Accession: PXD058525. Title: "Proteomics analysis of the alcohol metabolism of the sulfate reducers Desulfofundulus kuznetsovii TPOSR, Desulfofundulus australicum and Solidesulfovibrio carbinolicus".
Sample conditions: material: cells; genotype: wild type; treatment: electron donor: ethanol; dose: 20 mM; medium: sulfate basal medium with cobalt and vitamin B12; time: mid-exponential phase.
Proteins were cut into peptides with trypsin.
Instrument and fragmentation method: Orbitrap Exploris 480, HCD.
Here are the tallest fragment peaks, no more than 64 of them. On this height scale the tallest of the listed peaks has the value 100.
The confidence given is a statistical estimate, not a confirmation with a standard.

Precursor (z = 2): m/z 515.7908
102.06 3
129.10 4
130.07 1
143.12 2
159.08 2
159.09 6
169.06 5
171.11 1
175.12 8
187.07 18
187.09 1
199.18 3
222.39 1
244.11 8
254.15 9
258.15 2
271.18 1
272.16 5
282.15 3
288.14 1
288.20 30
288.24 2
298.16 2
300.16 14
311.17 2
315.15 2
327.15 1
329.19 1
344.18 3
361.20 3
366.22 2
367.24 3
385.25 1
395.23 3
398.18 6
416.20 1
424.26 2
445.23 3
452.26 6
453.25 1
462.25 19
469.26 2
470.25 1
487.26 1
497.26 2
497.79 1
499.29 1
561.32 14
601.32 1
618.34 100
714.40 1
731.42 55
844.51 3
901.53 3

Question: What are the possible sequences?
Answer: EGILGVTWR (prob. 99%)

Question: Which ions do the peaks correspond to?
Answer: 175.12 -> y1, 361.20 -> y2, 462.25 -> y3, 561.32 -> y4, 618.34 -> y5, 731.42 -> y6, 366.22 -> y6^2+, 844.51 -> y7, 901.53 -> y8, 187.07 -> b2, 300.16 -> b3, 344.18 -> y2-NH3, 445.23 -> y3-NH3, 714.40 -> y6-NH3, 169.06 -> b2-H2O, 282.15 -> b3-H2O, 395.23 -> b4-H2O, 452.26 -> b5-H2O, 102.06 -> a1, 159.08 -> a2, 272.16 -> a3, 143.12 -> int(GI-CO), 171.11 -> int(GI), 258.15 -> int(GVT), 159.09 -> immonium W